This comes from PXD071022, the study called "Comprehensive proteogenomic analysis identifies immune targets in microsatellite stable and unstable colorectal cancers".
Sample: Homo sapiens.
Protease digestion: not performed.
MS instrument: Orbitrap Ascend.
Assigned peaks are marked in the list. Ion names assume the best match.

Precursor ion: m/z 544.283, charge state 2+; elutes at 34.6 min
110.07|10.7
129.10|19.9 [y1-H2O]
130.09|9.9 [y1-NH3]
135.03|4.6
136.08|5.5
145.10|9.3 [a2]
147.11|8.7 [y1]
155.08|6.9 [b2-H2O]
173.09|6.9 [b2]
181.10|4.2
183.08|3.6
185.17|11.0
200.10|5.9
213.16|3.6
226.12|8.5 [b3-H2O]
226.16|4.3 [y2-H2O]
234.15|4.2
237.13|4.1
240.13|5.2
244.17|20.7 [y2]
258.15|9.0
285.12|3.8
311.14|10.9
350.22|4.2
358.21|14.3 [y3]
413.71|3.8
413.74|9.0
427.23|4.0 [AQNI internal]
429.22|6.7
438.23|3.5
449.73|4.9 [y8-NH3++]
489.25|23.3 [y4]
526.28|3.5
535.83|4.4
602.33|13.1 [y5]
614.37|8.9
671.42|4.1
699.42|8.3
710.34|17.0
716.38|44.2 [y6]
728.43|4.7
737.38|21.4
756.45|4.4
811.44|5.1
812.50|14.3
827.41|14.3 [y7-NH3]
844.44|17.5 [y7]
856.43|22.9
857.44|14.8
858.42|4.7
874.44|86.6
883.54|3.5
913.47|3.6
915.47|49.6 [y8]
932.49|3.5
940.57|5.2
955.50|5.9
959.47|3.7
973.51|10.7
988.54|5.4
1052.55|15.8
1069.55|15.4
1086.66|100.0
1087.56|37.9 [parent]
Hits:
#1 ATAQNIMNPK [high]
Mods: none
Chemical formula: C45H78N14O15S
Matched intensity: 38%
Backbone bonds with an ion: 8 of 9
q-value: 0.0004
Protein match: Ankyrin repeat and SAM domain-containing protein 4B (ANKS4B, Q8N8V4)
Protein positions: 121-130
Taxon: Homo sapiens